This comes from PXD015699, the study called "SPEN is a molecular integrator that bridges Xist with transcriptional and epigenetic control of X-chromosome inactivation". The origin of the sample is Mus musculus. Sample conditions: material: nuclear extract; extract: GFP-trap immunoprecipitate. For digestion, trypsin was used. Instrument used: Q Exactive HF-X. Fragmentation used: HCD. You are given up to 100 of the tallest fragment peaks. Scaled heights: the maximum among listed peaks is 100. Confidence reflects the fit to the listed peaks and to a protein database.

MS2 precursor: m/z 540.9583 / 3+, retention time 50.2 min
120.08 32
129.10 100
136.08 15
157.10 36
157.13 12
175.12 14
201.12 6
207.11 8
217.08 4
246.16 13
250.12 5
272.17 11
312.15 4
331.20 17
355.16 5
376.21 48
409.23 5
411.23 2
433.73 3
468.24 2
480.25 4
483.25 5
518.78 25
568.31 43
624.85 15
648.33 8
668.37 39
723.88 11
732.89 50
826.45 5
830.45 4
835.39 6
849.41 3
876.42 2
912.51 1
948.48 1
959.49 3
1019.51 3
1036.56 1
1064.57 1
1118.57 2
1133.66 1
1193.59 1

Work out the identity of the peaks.
y1 175.12
y2 272.17
y3 409.23
y5^2 376.21
y6^2 433.73
y7^2 483.25
y8^2 518.78
y9^2 568.31
y10^2 624.85
y11^2 668.37
y12^2 732.89
b2 157.10
b13^2 723.88
y6-NH3 849.41
y7-NH3 948.48
y8-NH3 1019.51
b4-H2O 355.16
b5-H2O 468.24
a2 129.10
int SI 201.12
int ES 217.08
int WRH 480.25

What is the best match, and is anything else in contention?
GVESIVAVDWRHPR
Conf.: 0.99

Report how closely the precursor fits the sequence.
The error is -0.1 ppm, given a calculated m/z of 540.9584.

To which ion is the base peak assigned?
m/z 129.10 represents a2, namely the first 2 residues (GV), charge 1+, minus CO.

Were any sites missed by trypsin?
1 altogether: after R11.